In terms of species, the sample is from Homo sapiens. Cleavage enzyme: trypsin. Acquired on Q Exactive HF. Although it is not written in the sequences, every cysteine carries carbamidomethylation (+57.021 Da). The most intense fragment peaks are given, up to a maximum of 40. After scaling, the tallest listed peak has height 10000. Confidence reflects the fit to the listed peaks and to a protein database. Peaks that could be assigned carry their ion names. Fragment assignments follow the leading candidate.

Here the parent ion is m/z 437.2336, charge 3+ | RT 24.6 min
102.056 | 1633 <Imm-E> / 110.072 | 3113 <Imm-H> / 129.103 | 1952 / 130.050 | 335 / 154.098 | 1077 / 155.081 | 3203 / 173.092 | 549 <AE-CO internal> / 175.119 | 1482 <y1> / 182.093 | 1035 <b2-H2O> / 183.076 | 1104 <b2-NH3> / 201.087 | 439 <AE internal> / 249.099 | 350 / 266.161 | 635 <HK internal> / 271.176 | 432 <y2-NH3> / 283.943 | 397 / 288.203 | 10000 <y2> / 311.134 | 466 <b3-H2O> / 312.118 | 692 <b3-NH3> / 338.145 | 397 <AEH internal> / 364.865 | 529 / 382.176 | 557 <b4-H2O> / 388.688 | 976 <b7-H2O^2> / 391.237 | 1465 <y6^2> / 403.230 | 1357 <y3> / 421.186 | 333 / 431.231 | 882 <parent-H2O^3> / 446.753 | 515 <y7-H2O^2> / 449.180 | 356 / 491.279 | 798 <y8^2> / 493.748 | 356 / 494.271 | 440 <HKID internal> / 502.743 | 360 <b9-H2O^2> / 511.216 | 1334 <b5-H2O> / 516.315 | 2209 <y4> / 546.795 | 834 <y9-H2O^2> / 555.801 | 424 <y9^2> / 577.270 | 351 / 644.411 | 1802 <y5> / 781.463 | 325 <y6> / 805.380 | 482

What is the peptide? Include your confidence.
1. QAEAEHKIDLR (confident)

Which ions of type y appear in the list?
y1, y2, y3, y4, y5, y6, y8 and y9.

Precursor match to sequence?
Calculated m/z: 437.2335; error: +0.3 ppm.